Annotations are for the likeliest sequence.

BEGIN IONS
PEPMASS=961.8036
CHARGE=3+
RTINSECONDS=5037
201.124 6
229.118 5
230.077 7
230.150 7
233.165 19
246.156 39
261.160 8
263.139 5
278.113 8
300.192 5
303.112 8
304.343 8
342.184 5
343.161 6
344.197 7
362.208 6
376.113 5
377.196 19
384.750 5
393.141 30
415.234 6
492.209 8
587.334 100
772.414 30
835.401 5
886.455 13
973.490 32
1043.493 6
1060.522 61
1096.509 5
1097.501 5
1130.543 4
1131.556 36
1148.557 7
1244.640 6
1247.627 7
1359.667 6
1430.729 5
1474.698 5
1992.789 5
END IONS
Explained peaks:
- y_2, 246.16
- y_3, 377.20
- y_5, 587.33
- y_7, 772.41
- y_8, 886.46
- y_9, 973.49
- y_10, 1060.52
- y_11, 1131.56
- y_12, 1244.64
- y_13, 1359.67
- b_2, 261.16
- b_3, 362.21
- b_11, 1148.56
- b_12, 1247.63
- y_10-NH3, 1043.49
- b_3-H2O, 344.20
- b_4-H2O, 415.23
- b_11-H2O, 1130.54
- a_2, 233.17
- internal SI, 201.12
- internal DL, 229.12
- internal ND, 230.08
- internal VY, 263.14
- internal YN, 278.11
- internal SIV, 300.19
- internal PLM, 342.18
- internal NDL, 343.16
- internal YND, 393.14
- internal VYND, 492.21
Peptide call: LFTANTDANSIVYNDLASSNGQPLMAR
Match confidence: 0.99
Elemental formula: C123H195N35O43S
Theoretical neutral mass: 2882.3869 Da
Error: +0.7 ppm
Intensity explained: 89%
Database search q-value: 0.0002
Order not fixed by the main ion series: L1-F2, A4-I11, Y13-N14, G21-Q22, P23-L24, A26-R27

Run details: Enzyme: trypsin. The instrument in this experiment was Q Exactive.